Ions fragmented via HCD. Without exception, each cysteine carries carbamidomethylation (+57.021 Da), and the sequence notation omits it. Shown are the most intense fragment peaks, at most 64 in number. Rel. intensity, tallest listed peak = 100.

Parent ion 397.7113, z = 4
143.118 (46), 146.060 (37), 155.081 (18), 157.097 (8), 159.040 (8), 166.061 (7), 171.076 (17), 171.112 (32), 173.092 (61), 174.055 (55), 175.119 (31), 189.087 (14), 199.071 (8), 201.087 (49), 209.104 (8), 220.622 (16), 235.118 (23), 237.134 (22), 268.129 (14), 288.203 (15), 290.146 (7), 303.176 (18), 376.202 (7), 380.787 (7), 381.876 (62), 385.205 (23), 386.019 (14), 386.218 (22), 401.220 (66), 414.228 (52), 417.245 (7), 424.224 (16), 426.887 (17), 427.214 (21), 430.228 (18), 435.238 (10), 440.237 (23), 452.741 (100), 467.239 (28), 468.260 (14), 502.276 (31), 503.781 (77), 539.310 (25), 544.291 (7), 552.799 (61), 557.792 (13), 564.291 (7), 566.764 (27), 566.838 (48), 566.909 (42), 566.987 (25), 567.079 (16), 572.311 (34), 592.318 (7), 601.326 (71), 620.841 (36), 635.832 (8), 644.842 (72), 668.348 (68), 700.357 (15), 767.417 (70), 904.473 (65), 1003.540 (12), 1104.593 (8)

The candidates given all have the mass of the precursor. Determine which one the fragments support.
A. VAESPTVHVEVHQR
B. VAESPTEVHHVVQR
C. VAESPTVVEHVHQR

It's A: VAESPTVHVEVHQR.

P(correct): 0.99
Assigned peaks: 143.118 a2; 171.112 b2; 173.092 int AE-CO; 175.119 y1; 201.087 int AE; 220.622 y3++; 237.134 int VH; 303.176 y2; 401.220 y10+++; 430.228 y11+++; 435.238 int PTVH; 440.237 y3; 452.741 y7++; 502.276 y8++; 539.310 y4; 544.291 y9-NH3++; 552.799 y9++; 592.318 y10-H2O++; 601.326 y10++; 635.832 y11-H2O++; 644.842 y11++; 668.348 y5; 700.357 y12-H2O++; 767.417 y6; 904.473 y7; 1003.540 y8; 1104.593 y9